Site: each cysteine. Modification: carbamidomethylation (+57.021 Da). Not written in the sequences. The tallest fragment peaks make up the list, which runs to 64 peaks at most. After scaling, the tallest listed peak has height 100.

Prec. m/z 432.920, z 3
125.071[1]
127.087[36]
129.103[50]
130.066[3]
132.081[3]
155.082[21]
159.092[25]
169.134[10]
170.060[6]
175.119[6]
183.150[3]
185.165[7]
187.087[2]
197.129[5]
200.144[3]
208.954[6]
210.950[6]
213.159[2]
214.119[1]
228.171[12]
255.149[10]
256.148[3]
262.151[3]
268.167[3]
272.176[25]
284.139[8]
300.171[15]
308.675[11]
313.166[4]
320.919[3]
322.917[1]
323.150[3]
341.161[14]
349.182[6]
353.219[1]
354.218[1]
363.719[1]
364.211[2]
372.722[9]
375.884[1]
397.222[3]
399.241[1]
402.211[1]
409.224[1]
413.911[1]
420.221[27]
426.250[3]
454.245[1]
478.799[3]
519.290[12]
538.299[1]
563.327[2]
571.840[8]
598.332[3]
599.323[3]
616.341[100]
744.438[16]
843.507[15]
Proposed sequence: GPWIVKPVASSR [0.99]
Modified residues: none
Calculated mass: 1295.7350 Da
Share of listed intensity explained: 80%
Bond coverage: 11 of 11
From protein: Tubulin polyglutamylase TTLL5 (TTLL5, Q6EMB2)
Residues: 175-186
Organism: Homo sapiens
Order not fixed by the main ion series: none
Annotated peaks:
175.119: y1
262.151: y2
349.182: y3
420.221: y4
519.290: y5
616.341: y6
308.675: y6²⁺
744.438: y7
372.722: y7²⁺
843.507: y8
478.799: y9²⁺
571.840: y10²⁺
413.911: y11³⁺
155.082: b2
341.161: b3
454.245: b4
402.211: y4-H2O
598.332: y6-H2O
363.719: y7-H2O²⁺
364.211: y7-NH3²⁺
563.327: y10-NH3²⁺
323.150: b3-H2O
127.087: a2
313.166: a3
426.250: a4
169.134: PV-CO internal
185.165: IV-CO internal
197.129: PV internal
213.159: IV internal
228.171: VK internal
268.167: PVA internal
272.176: WI-CO internal
284.139: PW internal
300.171: WI internal
397.222: PWI internal
399.241: WIV internal
159.092: imm(W)

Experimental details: Species: Homo sapiens. Protease: trypsin. The method of fragmentation was HCD.